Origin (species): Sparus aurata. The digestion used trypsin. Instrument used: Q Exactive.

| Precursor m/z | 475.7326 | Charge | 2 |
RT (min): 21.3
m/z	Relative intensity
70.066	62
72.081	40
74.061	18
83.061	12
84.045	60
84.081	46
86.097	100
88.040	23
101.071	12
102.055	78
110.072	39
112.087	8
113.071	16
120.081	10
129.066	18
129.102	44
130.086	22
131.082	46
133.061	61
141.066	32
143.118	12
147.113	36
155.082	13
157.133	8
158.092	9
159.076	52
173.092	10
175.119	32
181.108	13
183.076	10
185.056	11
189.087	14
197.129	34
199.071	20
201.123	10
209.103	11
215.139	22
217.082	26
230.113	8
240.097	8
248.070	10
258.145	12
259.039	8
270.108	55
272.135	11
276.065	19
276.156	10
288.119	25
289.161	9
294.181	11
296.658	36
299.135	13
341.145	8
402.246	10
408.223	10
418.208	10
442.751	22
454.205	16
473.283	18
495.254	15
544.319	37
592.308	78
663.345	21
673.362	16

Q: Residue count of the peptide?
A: 9 residues long.

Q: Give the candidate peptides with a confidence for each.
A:
  ASEAPSNFK [0.99]

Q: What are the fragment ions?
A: [(70.07, "immonium P"), (84.05, "immonium E-H2O"), (84.08, "immonium K-NH3"), (102.06, "immonium E"), (120.08, "immonium F"), (129.10, "y1-H2O"), (130.09, "y1-NH3"), (131.08, "a2"), (141.07, "b2-H2O"), (147.11, "y1"), (159.08, "b2"), (270.11, "b3-H2O"), (288.12, "b3"), (294.18, "y2"), (296.66, "y5++"), (299.14, "internal PSN"), (341.15, "b4-H2O"), (408.22, "y3"), (495.25, "y4"), (592.31, "y5"), (663.35, "y6")]

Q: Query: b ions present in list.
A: b2 and b3.

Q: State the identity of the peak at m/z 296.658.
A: For m/z 296.658, the assignment is y5++: the last 5 residues (PSNFK), charge 2+.